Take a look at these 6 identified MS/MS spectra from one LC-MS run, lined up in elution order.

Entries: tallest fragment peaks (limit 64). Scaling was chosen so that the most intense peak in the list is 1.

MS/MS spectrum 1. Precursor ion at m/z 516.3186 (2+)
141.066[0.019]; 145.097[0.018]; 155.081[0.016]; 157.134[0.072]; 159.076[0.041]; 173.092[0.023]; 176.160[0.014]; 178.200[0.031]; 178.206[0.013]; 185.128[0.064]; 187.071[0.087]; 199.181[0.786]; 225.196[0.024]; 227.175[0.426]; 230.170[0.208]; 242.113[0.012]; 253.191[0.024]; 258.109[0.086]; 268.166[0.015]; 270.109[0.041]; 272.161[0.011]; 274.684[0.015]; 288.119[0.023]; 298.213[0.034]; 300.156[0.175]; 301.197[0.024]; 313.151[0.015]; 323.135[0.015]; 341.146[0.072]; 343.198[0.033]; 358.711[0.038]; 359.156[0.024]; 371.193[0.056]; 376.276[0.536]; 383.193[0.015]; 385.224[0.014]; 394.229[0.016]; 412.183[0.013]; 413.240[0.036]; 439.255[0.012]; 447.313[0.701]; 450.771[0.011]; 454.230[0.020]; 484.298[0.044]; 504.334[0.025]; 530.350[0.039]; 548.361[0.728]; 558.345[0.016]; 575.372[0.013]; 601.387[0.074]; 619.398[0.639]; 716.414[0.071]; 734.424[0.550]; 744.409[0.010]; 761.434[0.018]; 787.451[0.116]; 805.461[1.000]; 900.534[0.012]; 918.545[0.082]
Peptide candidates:
  ILADATAK(tmt) [99%]
Assignments:
141.066[0.019] "?"; 145.097[0.018] "internal-AT-CO"; 155.081[0.016] "internal-AT-H2O"; 157.134[0.072] "internal-LA-CO"; 159.076[0.041] "internal-AD-CO"; 173.092[0.023] "internal-AT"; 176.160[0.014] "?"; 178.200[0.031] "?"; 178.206[0.013] "?"; 185.128[0.064] "internal-LA"; 187.071[0.087] "internal-AD"; 199.181[0.786] "a2"; 225.196[0.024] "?"; 227.175[0.426] "b2"; 230.170[0.208] "cleaved tag"; 242.113[0.012] "?"; 253.191[0.024] "?"; 258.109[0.086] "internal-ADA"; 268.166[0.015] "?"; 270.109[0.041] "internal-DAT-H2O"; 272.161[0.011] "?"; 274.684[0.015] "?"; 288.119[0.023] "internal-DAT"; 298.213[0.034] "b3"; 300.156[0.175] "internal-LAD"; 301.197[0.024] "y4-H2O++"; 313.151[0.015] "?"; 323.135[0.015] "?"; 341.146[0.072] "?"; 343.198[0.033] "?"; 358.711[0.038] "y5-H2O++"; 359.156[0.024] "internal-ADAT"; 371.193[0.056] "internal-LADA"; 376.276[0.536] "y1"; 383.193[0.015] "?"; 385.224[0.014] "?"; 394.229[0.016] "y6-H2O++"; 412.183[0.013] "?"; 413.240[0.036] "b4"; 439.255[0.012] "?"; 447.313[0.701] "y2"; 450.771[0.011] "y7-H2O++"; 454.230[0.020] "?"; 484.298[0.044] "?"; 504.334[0.025] "?"; 530.350[0.039] "y3-H2O"; 548.361[0.728] "y3"; 558.345[0.016] "?"; 575.372[0.013] "?"; 601.387[0.074] "y4-H2O"; 619.398[0.639] "y4"; 716.414[0.071] "y5-H2O"; 734.424[0.550] "y5"; 744.409[0.010] "?"; 761.434[0.018] "?"; 787.451[0.116] "y6-H2O"; 805.461[1.000] "y6"; 900.534[0.012] "y7-H2O"; 918.545[0.082] "y7"

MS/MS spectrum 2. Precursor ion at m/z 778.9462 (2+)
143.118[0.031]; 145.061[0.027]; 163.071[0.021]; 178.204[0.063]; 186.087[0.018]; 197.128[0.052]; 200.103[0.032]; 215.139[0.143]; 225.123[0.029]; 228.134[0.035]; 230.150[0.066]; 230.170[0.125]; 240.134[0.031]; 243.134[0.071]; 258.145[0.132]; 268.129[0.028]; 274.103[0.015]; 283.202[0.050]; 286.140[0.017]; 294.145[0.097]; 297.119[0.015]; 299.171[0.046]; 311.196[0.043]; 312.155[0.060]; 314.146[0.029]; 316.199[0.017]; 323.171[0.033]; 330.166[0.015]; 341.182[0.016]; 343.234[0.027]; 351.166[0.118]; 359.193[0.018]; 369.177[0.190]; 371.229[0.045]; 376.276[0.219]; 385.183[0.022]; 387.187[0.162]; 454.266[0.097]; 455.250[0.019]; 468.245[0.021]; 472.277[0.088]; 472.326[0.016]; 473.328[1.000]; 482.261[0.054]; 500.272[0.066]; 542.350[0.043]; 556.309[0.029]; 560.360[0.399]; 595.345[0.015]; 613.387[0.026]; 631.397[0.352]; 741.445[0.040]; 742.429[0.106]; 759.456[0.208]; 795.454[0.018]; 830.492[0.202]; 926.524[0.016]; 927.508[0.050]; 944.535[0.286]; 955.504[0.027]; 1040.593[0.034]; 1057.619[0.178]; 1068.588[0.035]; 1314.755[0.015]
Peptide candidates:
  EISGIINAQASPK(tmt) [99%]
Assignments:
143.118[0.031] "?"; 145.061[0.027] "internal-SG"; 163.071[0.021] "?"; 178.204[0.063] "?"; 186.087[0.018] "internal-NA"; 197.128[0.052] "?"; 200.103[0.032] "internal-AQ"; 215.139[0.143] "a2"; 225.123[0.029] "b2-H2O"; 228.134[0.035] "internal-IN"; 230.150[0.066] "?"; 230.170[0.125] "cleaved tag"; 240.134[0.031] "internal-ISG-H2O"; 243.134[0.071] "b2"; 258.145[0.132] "internal-ISG"; 268.129[0.028] "?"; 274.103[0.015] "?"; 283.202[0.050] "?"; 286.140[0.017] "?"; 294.145[0.097] "?"; 297.119[0.015] "?"; 299.171[0.046] "internal-INA"; 311.196[0.043] "?"; 312.155[0.060] "b3-H2O"; 314.146[0.029] "internal-NAQ"; 316.199[0.017] "?"; 323.171[0.033] "?"; 330.166[0.015] "b3"; 341.182[0.016] "?"; 343.234[0.027] "?"; 351.166[0.118] "?"; 359.193[0.018] "a4"; 369.177[0.190] "b4-H2O"; 371.229[0.045] "internal-ISGI"; 376.276[0.219] "y1"; 385.183[0.022] "internal-NAQA"; 387.187[0.162] "b4"; 454.266[0.097] "?"; 455.250[0.019] "?"; 468.245[0.021] "?"; 472.277[0.088] "a5"; 472.326[0.016] "?"; 473.328[1.000] "y2"; 482.261[0.054] "b5-H2O"; 500.272[0.066] "b5"; 542.350[0.043] "y3-H2O"; 556.309[0.029] "?"; 560.360[0.399] "y3"; 595.345[0.015] "b6-H2O"; 613.387[0.026] "y4-H2O"; 631.397[0.352] "y4"; 741.445[0.040] "y5-H2O"; 742.429[0.106] "y5-NH3"; 759.456[0.208] "y5"; 795.454[0.018] "?"; 830.492[0.202] "y6"; 926.524[0.016] "y7-H2O"; 927.508[0.050] "y7-NH3"; 944.535[0.286] "y7"; 955.504[0.027] "?"; 1040.593[0.034] "y8-NH3"; 1057.619[0.178] "y8"; 1068.588[0.035] "?"; 1314.755[0.015] "y11"

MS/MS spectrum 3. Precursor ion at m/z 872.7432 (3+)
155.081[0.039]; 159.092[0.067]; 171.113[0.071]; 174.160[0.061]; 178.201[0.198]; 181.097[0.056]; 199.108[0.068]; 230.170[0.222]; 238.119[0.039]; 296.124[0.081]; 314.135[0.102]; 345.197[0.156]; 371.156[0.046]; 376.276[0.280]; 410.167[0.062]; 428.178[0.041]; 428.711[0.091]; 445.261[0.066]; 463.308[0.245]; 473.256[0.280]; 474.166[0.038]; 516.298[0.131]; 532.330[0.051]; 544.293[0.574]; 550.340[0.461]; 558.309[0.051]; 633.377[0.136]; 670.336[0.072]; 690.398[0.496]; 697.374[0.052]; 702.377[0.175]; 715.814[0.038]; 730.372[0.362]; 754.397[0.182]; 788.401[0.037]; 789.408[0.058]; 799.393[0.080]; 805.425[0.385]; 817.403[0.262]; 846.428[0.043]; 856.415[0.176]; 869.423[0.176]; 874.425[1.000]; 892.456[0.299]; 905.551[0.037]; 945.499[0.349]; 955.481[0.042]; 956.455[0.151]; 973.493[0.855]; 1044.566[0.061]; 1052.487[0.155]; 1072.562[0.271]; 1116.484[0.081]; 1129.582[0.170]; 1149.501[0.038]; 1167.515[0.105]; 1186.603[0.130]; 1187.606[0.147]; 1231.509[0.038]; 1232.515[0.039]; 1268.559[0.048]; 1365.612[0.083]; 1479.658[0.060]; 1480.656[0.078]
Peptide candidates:
  (tmt)-DQAWSGVVGGPTDC(cam)SN(deam)GM(ox)SSK(tmt) as its M+1 isotope [90%]
Assignments:
155.081[0.039] "internal-GP"; 159.092[0.067] "imm W"; 171.113[0.071] "internal-PT-CO"; 174.160[0.061] "?"; 178.201[0.198] "?"; 181.097[0.056] "internal-PT-H2O"; 199.108[0.068] "internal-PT"; 230.170[0.222] "cleaved tag"; 238.119[0.039] "?"; 296.124[0.081] "internal-PTD-H2O"; 314.135[0.102] "internal-PTD"; 345.197[0.156] "b1"; 371.156[0.046] "internal-GPTD"; 376.276[0.280] "y1"; 410.167[0.062] "?"; 428.178[0.041] "?"; 428.711[0.091] "?"; 445.261[0.066] "a2"; 463.308[0.245] "y2"; 473.256[0.280] "b2"; 474.166[0.038] "internal-PTDC(cam)"; 516.298[0.131] "a3"; 532.330[0.051] "y3-H2O"; 544.293[0.574] "b3"; 550.340[0.461] "y3"; 558.309[0.051] "?"; 633.377[0.136] "y4-CH4SO"; 670.336[0.072] "?"; 690.398[0.496] "y5-CH4SO"; 697.374[0.052] "y4"; 702.377[0.175] "a4"; 715.814[0.038] "?"; 730.372[0.362] "b4"; 754.397[0.182] "y5"; 788.401[0.037] "?"; 789.408[0.058] "a5"; 799.393[0.080] "b5-H2O"; 805.425[0.385] "y6-CH4SO"; 817.403[0.262] "b5"; 846.428[0.043] "a6"; 856.415[0.176] "b6-H2O"; 869.423[0.176] "y6"; 874.425[1.000] "b6"; 892.456[0.299] "y7-CH4SO"; 905.551[0.037] "?"; 945.499[0.349] "a7"; 955.481[0.042] "b7-H2O"; 956.455[0.151] "y7"; 973.493[0.855] "b7"; 1044.566[0.061] "a8"; 1052.487[0.155] "y8-CH4SO"; 1072.562[0.271] "b8"; 1116.484[0.081] "y8"; 1129.582[0.170] "b9"; 1149.501[0.038] "?"; 1167.515[0.105] "y9-CH4SO"; 1186.603[0.130] "b10"; 1187.606[0.147] "b10 M+1"; 1231.509[0.038] "y9"; 1232.515[0.039] "y9 M+1"; 1268.559[0.048] "y10-CH4SO"; 1365.612[0.083] "y11-CH4SO"; 1479.658[0.060] "y13-CH4SO"; 1480.656[0.078] "y13-CH4SO M+1"

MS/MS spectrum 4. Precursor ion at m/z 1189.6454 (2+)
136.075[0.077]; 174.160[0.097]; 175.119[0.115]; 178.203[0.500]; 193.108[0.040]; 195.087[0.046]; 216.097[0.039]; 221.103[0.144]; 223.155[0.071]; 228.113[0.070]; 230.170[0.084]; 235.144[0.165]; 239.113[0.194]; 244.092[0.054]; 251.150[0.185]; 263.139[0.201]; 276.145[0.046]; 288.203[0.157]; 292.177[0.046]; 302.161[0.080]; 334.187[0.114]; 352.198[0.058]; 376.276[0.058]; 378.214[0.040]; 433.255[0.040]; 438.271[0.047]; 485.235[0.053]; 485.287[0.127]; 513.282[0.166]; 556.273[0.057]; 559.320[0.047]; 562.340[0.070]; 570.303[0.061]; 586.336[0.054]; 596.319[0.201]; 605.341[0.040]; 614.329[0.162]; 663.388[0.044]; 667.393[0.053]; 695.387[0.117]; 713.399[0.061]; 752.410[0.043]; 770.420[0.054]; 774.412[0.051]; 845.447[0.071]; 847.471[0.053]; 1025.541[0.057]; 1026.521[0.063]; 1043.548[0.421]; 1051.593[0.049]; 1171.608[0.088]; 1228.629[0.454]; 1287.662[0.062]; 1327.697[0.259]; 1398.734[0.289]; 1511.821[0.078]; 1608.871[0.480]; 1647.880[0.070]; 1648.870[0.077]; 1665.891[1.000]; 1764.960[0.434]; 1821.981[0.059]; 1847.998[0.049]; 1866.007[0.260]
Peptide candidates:
  YVIHTVGPIAVGQPTASQAAELR [99%]
Assignments:
136.075[0.077] "imm Y"; 174.160[0.097] "?"; 175.119[0.115] "y1"; 178.203[0.500] "?"; 193.108[0.040] "?"; 195.087[0.046] "?"; 216.097[0.039] "internal-SQ"; 221.103[0.144] "internal-HT-H2O"; 223.155[0.071] "internal-IH-CO"; 228.113[0.070] "?"; 230.170[0.084] "?"; 235.144[0.165] "a2"; 239.113[0.194] "internal-HT"; 244.092[0.054] "?"; 251.150[0.185] "internal-IH"; 263.139[0.201] "b2"; 276.145[0.046] "?"; 288.203[0.157] "y2"; 292.177[0.046] "?"; 302.161[0.080] "?"; 334.187[0.114] "internal-IHT-H2O"; 352.198[0.058] "internal-IHT"; 376.276[0.058] "?"; 378.214[0.040] "?"; 433.255[0.040] "?"; 438.271[0.047] "internal-PIAVG"; 485.235[0.053] "internal-PTASQ"; 485.287[0.127] "a4"; 513.282[0.166] "b4"; 556.273[0.057] "internal-PTASQA"; 559.320[0.047] "y5"; 562.340[0.070] "?"; 570.303[0.061] "?"; 586.336[0.054] "a5"; 596.319[0.201] "b5-H2O"; 605.341[0.040] "?"; 614.329[0.162] "b5"; 663.388[0.044] "?"; 667.393[0.053] "?"; 695.387[0.117] "b6-H2O"; 713.399[0.061] "b6"; 752.410[0.043] "b7-H2O"; 770.420[0.054] "b7"; 774.412[0.051] "y7"; 845.447[0.071] "y8"; 847.471[0.053] "?"; 1025.541[0.057] "y10-H2O"; 1026.521[0.063] "y10-NH3"; 1043.548[0.421] "y10"; 1051.593[0.049] "b10"; 1171.608[0.088] "y11"; 1228.629[0.454] "y12"; 1287.662[0.062] "?"; 1327.697[0.259] "y13"; 1398.734[0.289] "y14"; 1511.821[0.078] "y15"; 1608.871[0.480] "y16"; 1647.880[0.070] "y17-H2O"; 1648.870[0.077] "y17-NH3"; 1665.891[1.000] "y17"; 1764.960[0.434] "y18"; 1821.981[0.059] "?"; 1847.998[0.049] "y19-H2O"; 1866.007[0.260] "y19"

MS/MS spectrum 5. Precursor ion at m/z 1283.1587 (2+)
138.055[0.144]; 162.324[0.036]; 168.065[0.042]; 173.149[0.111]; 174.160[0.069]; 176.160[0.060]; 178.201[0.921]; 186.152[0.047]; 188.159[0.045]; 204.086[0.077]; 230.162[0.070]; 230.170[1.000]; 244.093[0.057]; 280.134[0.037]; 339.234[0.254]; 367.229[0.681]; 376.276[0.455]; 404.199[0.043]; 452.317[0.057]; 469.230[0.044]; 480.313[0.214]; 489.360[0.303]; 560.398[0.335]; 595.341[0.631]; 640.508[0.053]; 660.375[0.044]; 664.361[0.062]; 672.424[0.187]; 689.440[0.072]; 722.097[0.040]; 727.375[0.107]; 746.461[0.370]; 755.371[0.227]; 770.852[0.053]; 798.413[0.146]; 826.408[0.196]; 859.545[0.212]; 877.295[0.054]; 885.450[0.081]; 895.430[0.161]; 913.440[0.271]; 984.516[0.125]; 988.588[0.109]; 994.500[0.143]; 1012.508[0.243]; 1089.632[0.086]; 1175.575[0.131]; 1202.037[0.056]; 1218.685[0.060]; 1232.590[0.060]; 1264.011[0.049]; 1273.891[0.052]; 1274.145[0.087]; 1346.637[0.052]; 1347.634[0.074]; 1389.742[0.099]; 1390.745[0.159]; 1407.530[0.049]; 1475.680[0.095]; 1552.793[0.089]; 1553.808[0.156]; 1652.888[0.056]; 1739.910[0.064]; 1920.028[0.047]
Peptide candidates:
  (tmt)-HIDC(cam)ASVYGNETEIGEALK(tmt) as its M+1 isotope [99%]
Assignments:
138.055[0.144] "?"; 162.324[0.036] "?"; 168.065[0.042] "?"; 173.149[0.111] "?"; 174.160[0.069] "?"; 176.160[0.060] "?"; 178.201[0.921] "?"; 186.152[0.047] "?"; 188.159[0.045] "?"; 204.086[0.077] "?"; 230.162[0.070] "?"; 230.170[1.000] "cleaved tag"; 244.093[0.057] "internal-NE"; 280.134[0.037] "?"; 339.234[0.254] "a1"; 367.229[0.681] "b1"; 376.276[0.455] "y1"; 404.199[0.043] "?"; 452.317[0.057] "a2"; 469.230[0.044] "?"; 480.313[0.214] "b2"; 489.360[0.303] "y2"; 560.398[0.335] "y3"; 595.341[0.631] "b3"; 640.508[0.053] "?"; 660.375[0.044] "?"; 664.361[0.062] "?"; 672.424[0.187] "?"; 689.440[0.072] "y4"; 722.097[0.040] "?"; 727.375[0.107] "a4"; 746.461[0.370] "y5"; 755.371[0.227] "b4"; 770.852[0.053] "?"; 798.413[0.146] "a5"; 826.408[0.196] "b5"; 859.545[0.212] "y6"; 877.295[0.054] "?"; 885.450[0.081] "a6"; 895.430[0.161] "b6-H2O"; 913.440[0.271] "b6"; 984.516[0.125] "a7"; 988.588[0.109] "y7"; 994.500[0.143] "b7-H2O"; 1012.508[0.243] "b7"; 1089.632[0.086] "y8"; 1175.575[0.131] "b8"; 1202.037[0.056] "?"; 1218.685[0.060] "y9"; 1232.590[0.060] "b9"; 1264.011[0.049] "?"; 1273.891[0.052] "?"; 1274.145[0.087] "precursor-NH3++"; 1346.637[0.052] "b10"; 1347.634[0.074] "b10 M+1"; 1389.742[0.099] "y11"; 1390.745[0.159] "y11 M+1"; 1407.530[0.049] "?"; 1475.680[0.095] "b11"; 1552.793[0.089] "y12"; 1553.808[0.156] "y12 M+1"; 1652.888[0.056] "?"; 1739.910[0.064] "?"; 1920.028[0.047] "?"

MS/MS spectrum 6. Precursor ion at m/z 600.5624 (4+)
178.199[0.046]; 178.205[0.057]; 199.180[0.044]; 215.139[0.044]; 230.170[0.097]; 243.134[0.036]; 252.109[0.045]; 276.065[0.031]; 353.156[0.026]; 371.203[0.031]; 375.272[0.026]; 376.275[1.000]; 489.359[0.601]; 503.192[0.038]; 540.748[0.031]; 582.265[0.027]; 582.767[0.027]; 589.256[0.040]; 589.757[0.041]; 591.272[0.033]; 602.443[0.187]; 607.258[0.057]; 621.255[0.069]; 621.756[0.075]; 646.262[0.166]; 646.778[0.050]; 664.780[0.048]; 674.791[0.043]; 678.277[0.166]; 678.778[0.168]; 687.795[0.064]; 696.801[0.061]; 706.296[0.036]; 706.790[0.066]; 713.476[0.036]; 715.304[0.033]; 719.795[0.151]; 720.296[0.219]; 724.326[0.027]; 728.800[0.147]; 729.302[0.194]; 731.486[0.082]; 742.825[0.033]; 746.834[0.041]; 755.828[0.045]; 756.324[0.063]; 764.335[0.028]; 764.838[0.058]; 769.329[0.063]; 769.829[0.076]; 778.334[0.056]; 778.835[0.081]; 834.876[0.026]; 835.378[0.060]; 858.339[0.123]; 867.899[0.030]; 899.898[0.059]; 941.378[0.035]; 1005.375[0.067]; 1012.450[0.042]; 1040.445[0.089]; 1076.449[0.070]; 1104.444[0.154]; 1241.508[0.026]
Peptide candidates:
  C(cam)DVRDPDM(ox)VHNTVLELIK(tmt) [99%]
Assignments:
178.199[0.046] "?"; 178.205[0.057] "?"; 199.180[0.044] "?"; 215.139[0.044] "internal-LE-CO"; 230.170[0.097] "cleaved tag"; 243.134[0.036] "internal-LE"; 252.109[0.045] "internal-HN"; 276.065[0.031] "b2"; 353.156[0.026] "internal-HNT"; 371.203[0.031] "internal-DVR"; 375.272[0.026] "?"; 376.275[1.000] "y1"; 489.359[0.601] "y2"; 503.192[0.038] "b8++"; 540.748[0.031] "?"; 582.265[0.027] "?"; 582.767[0.027] "?"; 589.256[0.040] "?"; 589.757[0.041] "?"; 591.272[0.033] "?"; 602.443[0.187] "y3"; 607.258[0.057] "?"; 621.255[0.069] "b10++"; 621.756[0.075] "b10++ M+1"; 646.262[0.166] "b5"; 646.778[0.050] "?"; 664.780[0.048] "?"; 674.791[0.043] "?"; 678.277[0.166] "b11++"; 678.778[0.168] "b11++ M+1"; 687.795[0.064] "?"; 696.801[0.061] "?"; 706.296[0.036] "?"; 706.790[0.066] "?"; 713.476[0.036] "y4-H2O"; 715.304[0.033] "?"; 719.795[0.151] "b12-H2O++"; 720.296[0.219] "b12-H2O++ M+1"; 724.326[0.027] "?"; 728.800[0.147] "b12++"; 729.302[0.194] "b12++ M+1"; 731.486[0.082] "y4"; 742.825[0.033] "?"; 746.834[0.041] "?"; 755.828[0.045] "?"; 756.324[0.063] "?"; 764.335[0.028] "?"; 764.838[0.058] "?"; 769.329[0.063] "b13-H2O++"; 769.829[0.076] "b13-H2O++ M+1"; 778.334[0.056] "b13++"; 778.835[0.081] "b13++ M+1"; 834.876[0.026] "b14++"; 835.378[0.060] "?"; 858.339[0.123] "b7"; 867.899[0.030] "?"; 899.898[0.059] "?"; 941.378[0.035] "b8-CH4SO"; 1005.375[0.067] "b8"; 1012.450[0.042] "?"; 1040.445[0.089] "b9-CH4SO"; 1076.449[0.070] "a9"; 1104.444[0.154] "b9"; 1241.508[0.026] "b10"

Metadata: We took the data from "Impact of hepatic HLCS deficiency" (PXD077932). The analysed material came from Mus musculus. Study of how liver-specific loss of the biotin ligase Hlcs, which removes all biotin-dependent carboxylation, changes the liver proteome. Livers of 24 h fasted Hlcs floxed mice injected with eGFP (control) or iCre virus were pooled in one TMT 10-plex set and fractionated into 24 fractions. Recorded for this sample: run type: fraction series; material: liver; genotype: Hlcs floxed; time: 24 h fasted; tmt mix: eGFP-injected control and iCre-injected Hlcs liver knockout; fraction: 15. Digestion enzyme: trypsin. Precursors were fragmented using HCD; instrument: Orbitrap Fusion Lumos.